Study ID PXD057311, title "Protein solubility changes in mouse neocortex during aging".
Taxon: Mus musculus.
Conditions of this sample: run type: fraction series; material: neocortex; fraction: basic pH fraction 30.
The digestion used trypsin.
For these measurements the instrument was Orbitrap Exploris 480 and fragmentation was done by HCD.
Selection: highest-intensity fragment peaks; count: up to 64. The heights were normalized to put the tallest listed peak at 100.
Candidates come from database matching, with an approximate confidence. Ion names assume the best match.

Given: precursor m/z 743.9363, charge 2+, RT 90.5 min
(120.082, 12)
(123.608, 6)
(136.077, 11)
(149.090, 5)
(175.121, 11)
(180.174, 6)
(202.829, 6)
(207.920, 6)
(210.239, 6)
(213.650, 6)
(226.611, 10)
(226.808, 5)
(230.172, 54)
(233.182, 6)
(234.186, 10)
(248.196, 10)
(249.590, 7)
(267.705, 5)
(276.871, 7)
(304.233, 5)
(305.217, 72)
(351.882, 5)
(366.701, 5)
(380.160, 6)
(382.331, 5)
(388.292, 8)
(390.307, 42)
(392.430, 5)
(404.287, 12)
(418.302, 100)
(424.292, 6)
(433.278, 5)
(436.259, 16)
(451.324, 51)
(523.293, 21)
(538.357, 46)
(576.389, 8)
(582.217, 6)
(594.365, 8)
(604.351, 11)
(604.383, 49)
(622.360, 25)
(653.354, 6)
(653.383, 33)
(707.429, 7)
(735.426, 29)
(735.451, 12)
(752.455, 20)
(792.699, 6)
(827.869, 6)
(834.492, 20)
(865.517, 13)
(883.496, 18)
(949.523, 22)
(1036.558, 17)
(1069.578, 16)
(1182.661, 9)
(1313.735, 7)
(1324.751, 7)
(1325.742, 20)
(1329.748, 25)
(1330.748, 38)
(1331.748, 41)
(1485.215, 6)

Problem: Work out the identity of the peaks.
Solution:
305.22 cleaved tag
390.31 a1
418.30 b1
451.32 y1
538.36 y2
576.39 a2
604.38 b2
653.38 y3
707.43 a3
735.43 b3
752.46 y4
834.49 b4
883.50 y5
949.52 b5
1036.56 b6
1069.58 y6

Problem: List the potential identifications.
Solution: (+304.21)-IWMVDSK(+304.21)
P(correct): 0.99